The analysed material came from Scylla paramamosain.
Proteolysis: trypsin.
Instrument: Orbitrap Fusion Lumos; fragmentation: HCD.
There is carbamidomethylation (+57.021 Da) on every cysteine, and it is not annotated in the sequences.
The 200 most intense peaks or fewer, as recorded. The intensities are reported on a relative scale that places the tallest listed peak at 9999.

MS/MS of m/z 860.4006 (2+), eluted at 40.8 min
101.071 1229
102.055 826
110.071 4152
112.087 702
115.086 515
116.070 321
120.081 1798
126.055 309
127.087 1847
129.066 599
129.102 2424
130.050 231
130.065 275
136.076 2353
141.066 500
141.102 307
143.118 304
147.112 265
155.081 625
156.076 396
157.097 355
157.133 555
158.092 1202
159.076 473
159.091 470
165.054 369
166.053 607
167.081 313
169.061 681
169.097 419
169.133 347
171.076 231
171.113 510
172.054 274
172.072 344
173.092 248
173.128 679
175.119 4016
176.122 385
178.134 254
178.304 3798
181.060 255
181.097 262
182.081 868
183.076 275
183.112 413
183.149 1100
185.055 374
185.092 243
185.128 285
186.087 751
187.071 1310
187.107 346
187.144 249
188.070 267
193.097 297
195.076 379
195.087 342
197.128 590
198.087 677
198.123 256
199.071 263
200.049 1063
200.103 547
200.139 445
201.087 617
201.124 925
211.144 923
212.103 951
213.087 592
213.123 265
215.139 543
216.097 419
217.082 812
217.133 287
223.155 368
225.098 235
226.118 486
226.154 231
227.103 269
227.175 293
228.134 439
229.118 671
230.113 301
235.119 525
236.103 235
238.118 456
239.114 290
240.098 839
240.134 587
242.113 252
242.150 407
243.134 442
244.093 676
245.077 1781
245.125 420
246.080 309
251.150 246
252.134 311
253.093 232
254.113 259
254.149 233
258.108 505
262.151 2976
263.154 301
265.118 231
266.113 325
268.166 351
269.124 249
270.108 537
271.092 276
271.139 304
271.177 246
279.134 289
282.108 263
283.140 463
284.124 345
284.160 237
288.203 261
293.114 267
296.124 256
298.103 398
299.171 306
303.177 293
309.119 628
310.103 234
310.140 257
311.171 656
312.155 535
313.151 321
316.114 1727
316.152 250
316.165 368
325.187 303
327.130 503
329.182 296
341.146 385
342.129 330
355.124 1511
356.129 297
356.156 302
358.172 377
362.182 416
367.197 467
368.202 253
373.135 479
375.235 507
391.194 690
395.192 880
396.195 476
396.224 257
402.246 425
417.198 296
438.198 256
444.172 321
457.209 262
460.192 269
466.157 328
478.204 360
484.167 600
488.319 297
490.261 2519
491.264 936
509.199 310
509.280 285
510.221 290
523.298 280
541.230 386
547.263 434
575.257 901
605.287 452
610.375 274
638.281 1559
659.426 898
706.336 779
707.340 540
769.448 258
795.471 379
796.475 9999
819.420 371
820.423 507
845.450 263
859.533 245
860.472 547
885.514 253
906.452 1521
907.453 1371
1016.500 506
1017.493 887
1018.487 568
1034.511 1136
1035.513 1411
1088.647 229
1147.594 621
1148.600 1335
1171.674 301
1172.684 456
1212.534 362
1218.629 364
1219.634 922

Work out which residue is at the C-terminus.
Arginine [R].

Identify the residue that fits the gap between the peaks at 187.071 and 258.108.
Observed difference: 71.037. Matching residue: alanine (A). Residue mass: 71.037.

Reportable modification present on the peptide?
No modifications to list.

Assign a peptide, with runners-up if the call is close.
1. EGADEAIQSITDVESR	strong, 90%

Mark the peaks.
175.119 y1 | 262.151 y2 | 391.194 y3 | 490.261 y4 | 605.287 y5 | 706.336 y6 | 819.420 y7 | 906.452 y8 | 1034.511 y9 | 1147.594 y10 | 1218.629 y11 | 187.071 b2 | 258.108 b3 | 373.135 b4 | 158.092 y1-NH3 | 245.125 y2-NH3 | 1016.500 y9-H2O | 1017.493 y9-NH3 | 169.061 b2-H2O | 240.098 b3-H2O | 355.124 b4-H2O | 484.167 b5-H2O | 1212.534 b12-H2O | 102.055 a1 | 159.076 a2 | 230.113 a3 | 244.093 int GAD | 298.103 int ADE-H2O | 311.171 int IQS-H2O | 316.114 int ADE | 316.152 int TDV | 329.182 int IQS | 417.198 int SITD | 101.071 imm(Q) | 112.087 imm(R-NH3) | 176.122 y1 isotope | 263.154 y2 isotope | 356.129 b4-H2O isotope | 491.264 y4 isotope | 707.340 y6 isotope | 907.453 y8 isotope | 1018.487 y9-NH3 isotope | 1035.513 y9 isotope

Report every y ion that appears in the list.
y1, y2, y3, y4, y5, y6, y7, y8, y9, y10 and y11.

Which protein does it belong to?
Laminin subunit alpha (O3P69_010835, A0AAW0TGI6), residues 2591 to 2606.

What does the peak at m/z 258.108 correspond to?
The identity of the m/z 258.108 peak is b3: the first 3 residues (EGA), charge 1+.